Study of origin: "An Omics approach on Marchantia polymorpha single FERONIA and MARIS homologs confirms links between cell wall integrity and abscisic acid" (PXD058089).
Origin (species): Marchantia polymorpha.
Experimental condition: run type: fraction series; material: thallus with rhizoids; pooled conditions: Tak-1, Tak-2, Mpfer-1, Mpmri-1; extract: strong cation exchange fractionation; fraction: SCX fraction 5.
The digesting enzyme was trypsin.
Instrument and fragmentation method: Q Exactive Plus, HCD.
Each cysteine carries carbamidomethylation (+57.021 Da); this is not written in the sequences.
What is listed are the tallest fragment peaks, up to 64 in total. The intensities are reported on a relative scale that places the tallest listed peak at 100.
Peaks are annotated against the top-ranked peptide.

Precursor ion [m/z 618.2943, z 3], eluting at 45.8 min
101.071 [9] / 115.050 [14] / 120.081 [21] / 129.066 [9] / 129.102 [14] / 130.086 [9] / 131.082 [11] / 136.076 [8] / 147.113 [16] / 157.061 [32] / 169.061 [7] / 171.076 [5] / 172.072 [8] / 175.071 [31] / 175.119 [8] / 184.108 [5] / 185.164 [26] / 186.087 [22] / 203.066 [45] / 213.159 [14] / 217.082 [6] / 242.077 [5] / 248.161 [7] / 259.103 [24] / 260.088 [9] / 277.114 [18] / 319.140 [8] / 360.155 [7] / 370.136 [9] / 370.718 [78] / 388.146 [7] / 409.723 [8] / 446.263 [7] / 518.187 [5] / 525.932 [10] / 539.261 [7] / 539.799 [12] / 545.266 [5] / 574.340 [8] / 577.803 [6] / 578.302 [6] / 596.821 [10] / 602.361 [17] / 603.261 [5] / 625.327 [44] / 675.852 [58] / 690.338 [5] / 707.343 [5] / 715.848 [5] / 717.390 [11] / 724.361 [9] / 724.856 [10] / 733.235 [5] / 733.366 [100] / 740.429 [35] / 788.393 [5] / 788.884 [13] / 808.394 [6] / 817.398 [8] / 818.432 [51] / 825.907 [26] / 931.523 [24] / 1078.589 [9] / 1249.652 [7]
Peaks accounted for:
101.071 immonium Q
120.081 immonium F
129.102 y1-H2O+
130.086 y1-NH3+
147.113 y1+
172.072 GN internal
175.071 a2+
186.087 GQ internal
203.066 b2+
217.082 N(deam)T internal
242.077 b3-H2O+
248.161 y2+
260.088 b3+
319.140 GNF internal
370.136 b4-H2O+
388.146 b4+
409.723 y7++
446.263 y4+
539.799 y9++
596.821 y10++
602.361 y5+
625.327 y11++
675.852 y12++
717.390 y6+
724.361 y13-H2O++
724.856 y13-NH3++
733.366 y13++
788.393 y14-H2O++
788.884 y14-NH3++
817.398 y15-NH3++
818.432 y7+
825.907 y15++
931.523 y8+
1078.589 y9+
1249.652 y11+
First choice: SDGQN(deam)TGNFITDRPTTK - 0.99
Chemical formula: C76H121N23O31 | Calculated monoisotopic mass: 1851.8599 Da | Precursor error: +0.6 ppm | Bonds covered: 14 of 16 | From protein: Protein SPIRAL1-like 1 (Mp_4g11160, A0AAF6B8Q2) | Location: 97-113